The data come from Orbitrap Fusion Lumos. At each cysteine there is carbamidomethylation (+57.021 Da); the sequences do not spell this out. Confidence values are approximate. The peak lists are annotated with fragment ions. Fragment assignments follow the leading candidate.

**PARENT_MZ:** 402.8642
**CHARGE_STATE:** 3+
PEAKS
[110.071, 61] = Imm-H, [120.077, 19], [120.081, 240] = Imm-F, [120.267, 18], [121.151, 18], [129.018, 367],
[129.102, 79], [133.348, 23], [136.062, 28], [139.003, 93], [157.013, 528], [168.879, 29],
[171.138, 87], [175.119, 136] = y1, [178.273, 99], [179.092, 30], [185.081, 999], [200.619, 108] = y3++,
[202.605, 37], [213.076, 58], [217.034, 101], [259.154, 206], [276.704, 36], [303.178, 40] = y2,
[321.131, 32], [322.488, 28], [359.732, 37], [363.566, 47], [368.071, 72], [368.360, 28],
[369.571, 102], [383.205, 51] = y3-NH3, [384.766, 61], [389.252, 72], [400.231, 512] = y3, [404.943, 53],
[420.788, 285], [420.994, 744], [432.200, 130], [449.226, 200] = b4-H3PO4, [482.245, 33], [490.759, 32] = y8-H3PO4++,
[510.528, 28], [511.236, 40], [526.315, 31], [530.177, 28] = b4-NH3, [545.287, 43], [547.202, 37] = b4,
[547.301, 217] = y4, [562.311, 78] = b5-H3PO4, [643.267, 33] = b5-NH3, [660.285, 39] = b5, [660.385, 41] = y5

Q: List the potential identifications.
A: KNS(ph)HLFPQR, probability 99%

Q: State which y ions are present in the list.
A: y1, y2, y3, y4 and y5.